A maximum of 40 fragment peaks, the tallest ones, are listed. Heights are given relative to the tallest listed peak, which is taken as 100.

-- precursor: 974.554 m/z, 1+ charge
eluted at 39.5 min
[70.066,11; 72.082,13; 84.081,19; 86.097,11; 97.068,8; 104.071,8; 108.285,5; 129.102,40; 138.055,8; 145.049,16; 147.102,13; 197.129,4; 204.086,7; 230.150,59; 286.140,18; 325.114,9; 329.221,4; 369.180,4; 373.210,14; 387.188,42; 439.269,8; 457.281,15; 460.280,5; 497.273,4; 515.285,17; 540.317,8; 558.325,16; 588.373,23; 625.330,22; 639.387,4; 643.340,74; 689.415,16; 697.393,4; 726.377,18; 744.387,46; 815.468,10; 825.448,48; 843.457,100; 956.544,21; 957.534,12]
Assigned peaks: 460.28 = y(4) | 588.37 = y(5) +K | 689.42 = y(6) +T | 286.14 = b(3) +GEV | 387.19 = b(4) +T | 515.29 = b(5) +K | 643.34 = b(6) +Q | 744.39 = b(7) +T | 843.46 = b(8) +V | 369.18 = b(4)-H2O | 497.27 = b(5)-H2O | 625.33 = b(6)-H2O | 726.38 = b(7)-H2O | 825.45 = b(8)-H2O | 815.47 = a(8) | 956.54 = parent-H2O | 957.53 = parent-NH3 | 230.15 = int TK | 329.22 = int VTK | 457.28 = int VTKQ | 72.08 = imm(V) | 84.08 = imm(K-NH3) | 86.10 = imm(L/I)
Putative peptide: GEVTKQTVL 0.99
Mods: none; Elemental formula: C42H75N11O15; Calculated monoisotopic mass: 973.5444 Da; Share of listed intensity explained: 76%; Source protein: GON-4-like protein (GON4L, Q3T8J9); Location: 1369-1377; Organism: Homo sapiens; Precursor neutral mass: 973.547 Da; Residues whose order the peaks leave open: G1-V3

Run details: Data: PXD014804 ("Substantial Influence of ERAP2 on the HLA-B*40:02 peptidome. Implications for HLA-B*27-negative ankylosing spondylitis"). organism=Homo sapiens. Recorded for this sample: strain: HMy2.C1R transfected with HLA-B*40:02; material: B lymphoblastoid cells; extract: HLA class I-bound peptides (W6/32 immunoaffinity, acid elution). No protease was added before measurement. How were the spectra acquired? On Q Exactive, using HCD.